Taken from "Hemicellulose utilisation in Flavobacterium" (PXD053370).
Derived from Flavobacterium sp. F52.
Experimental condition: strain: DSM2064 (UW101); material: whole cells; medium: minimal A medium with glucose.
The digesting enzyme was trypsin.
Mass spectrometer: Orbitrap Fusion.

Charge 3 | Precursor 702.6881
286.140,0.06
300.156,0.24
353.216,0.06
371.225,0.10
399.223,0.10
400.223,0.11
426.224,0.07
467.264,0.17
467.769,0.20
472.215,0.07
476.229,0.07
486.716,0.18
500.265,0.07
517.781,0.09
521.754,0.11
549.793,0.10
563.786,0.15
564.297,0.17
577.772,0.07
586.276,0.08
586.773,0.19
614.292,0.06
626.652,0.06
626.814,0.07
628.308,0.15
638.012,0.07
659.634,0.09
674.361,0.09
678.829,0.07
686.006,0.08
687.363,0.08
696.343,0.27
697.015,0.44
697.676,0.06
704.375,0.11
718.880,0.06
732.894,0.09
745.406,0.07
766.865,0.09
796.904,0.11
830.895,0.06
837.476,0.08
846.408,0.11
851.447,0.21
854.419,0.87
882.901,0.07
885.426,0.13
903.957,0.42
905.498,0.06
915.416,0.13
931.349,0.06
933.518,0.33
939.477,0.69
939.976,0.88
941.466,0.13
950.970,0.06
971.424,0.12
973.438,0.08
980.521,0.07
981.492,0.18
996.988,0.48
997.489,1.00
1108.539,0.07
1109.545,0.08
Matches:
* IDAVDEKNLQEFEELVSK (0.99)
Calculated mass: 2105.0528 Da | Backbone bonds with an ion: 11 of 17 | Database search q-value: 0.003 | Precursor neutral mass: 2105.042 Da
Peak identities: 286.140 [DAV internal], 300.156 [b3], 371.225 [a4], 399.223 [b4], 426.224 [y7^2], 563.786 [b10^2], 626.652 [y16^3], 628.308 [b11^2], 687.363 [y6-17], 697.015 [precursor-17^3], 704.375 [y6], 796.904 [y13^2], 830.895 [b14^2], 851.447 [y7], 854.419 [y14^2], 885.426 [b8], 903.957 [y15^2], 939.477 [y16^2], 939.976 [y16^2 13C], 980.521 [b9-18], 981.492 [b9-17], 996.988 [y17^2], 997.489 [y17^2 13C], 1108.539 [y9], 1109.545 [b10-17]